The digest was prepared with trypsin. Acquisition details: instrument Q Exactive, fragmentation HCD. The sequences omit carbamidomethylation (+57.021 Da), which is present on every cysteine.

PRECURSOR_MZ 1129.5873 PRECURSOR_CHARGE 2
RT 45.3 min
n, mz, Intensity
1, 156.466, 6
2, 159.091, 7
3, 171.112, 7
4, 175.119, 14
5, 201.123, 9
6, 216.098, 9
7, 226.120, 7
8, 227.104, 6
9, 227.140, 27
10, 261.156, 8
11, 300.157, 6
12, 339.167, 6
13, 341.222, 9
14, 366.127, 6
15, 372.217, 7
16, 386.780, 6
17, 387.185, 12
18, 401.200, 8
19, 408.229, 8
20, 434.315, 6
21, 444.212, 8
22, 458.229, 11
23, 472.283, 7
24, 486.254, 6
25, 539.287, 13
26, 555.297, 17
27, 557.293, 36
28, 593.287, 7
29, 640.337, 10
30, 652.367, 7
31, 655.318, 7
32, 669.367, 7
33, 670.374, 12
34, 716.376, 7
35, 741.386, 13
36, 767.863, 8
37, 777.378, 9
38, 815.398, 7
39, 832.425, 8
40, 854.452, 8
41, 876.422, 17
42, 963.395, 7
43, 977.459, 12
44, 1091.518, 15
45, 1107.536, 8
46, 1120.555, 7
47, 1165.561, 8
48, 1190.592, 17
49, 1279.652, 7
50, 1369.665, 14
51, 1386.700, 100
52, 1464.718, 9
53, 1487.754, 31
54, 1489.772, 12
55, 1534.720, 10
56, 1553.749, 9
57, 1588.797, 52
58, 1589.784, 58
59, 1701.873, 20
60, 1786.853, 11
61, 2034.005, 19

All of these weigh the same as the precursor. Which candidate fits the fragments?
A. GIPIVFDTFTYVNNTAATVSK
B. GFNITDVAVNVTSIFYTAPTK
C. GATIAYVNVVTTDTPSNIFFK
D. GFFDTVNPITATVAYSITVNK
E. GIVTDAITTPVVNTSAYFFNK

Answer: E (GIVTDAITTPVVNTSAYFFNK). Matched b and y fragment ions: 1 for A, 0 for B, 0 for C, 1 for D and 15 for E.

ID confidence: near certain
Fragment assignments: 261.156 -> y2 +NK, 408.229 -> y3 +F, 555.297 -> y4 +F, 876.422 -> y7 +SAY, 977.459 -> y8 +T, 1091.518 -> y9 +N, 1190.592 -> y10 +V, 1386.700 -> y12 +PV, 1487.754 -> y13 +T, 1588.797 -> y14 +T, 1701.873 -> y15 +I, 171.112 -> b2 +GI, 486.254 -> b5 +VTD, 557.293 -> b6 +A, 670.374 -> b7 +I, 1369.665 -> y12-NH3, 539.287 -> b6-H2O, 652.367 -> b7-H2O, 854.452 -> b9-H2O, 201.123 -> int(VT), 216.098 -> int(NT), 300.157 -> int(DAI), 387.185 -> int(VTDA), 401.200 -> int(TDAI)